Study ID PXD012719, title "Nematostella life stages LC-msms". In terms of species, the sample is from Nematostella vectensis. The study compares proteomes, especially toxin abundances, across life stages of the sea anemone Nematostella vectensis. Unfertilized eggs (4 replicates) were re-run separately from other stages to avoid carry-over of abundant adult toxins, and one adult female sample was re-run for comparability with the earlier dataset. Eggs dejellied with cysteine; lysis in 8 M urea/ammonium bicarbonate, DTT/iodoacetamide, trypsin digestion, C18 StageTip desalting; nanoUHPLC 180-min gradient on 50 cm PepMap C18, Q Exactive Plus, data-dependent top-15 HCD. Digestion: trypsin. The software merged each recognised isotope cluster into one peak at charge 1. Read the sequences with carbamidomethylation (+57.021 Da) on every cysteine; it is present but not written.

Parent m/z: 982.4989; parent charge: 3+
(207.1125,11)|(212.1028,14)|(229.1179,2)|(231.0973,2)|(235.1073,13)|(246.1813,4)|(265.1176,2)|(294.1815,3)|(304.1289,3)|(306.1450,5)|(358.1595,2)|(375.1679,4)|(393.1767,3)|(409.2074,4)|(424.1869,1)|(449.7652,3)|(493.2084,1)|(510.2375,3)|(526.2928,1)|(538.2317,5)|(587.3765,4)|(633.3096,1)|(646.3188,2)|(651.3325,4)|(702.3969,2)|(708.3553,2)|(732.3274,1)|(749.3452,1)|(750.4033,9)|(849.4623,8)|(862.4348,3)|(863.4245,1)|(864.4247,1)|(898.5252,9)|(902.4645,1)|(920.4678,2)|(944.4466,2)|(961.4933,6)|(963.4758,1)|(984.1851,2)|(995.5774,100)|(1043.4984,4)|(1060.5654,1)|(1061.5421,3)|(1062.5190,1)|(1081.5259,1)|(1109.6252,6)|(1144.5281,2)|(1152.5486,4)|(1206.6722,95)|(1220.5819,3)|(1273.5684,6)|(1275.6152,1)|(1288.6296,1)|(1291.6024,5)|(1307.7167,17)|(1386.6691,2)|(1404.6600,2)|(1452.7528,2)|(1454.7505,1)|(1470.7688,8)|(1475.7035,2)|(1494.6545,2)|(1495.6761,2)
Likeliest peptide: AYASYGFTTVTELAYTPNPPVDEIVVK (very strong)
PTMs: none; Monoisotopic mass: 2944.4746 Da; Share of listed intensity explained: 77%; Backbone bonds with an ion: 13 of 26; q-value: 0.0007; Neutral mass: 2944.475 Da
Peak annotations: 207.11 a2 | 212.10 int(PN) | 231.10 int(TE) | 235.11 b2 | 246.18 y2 | 265.12 int(YT) | 294.18 int(PPV) | 306.15 b3 | 358.16 int(DEI) | 375.17 b4-H2O | 393.18 b4 | 409.21 int(PPVD) | 449.77 y8++ | 538.23 b5-H2O | 587.38 y5 | 651.33 int(PPVDEI) | 702.40 y6 | 898.53 y8 | 995.58 y9 | 1109.63 y10 | 1144.53 b11-H2O | 1206.67 y11 | 1273.57 b12-H2O | 1307.72 y12 | 1386.67 b13-H2O | 1404.66 b13 | 1475.70 b14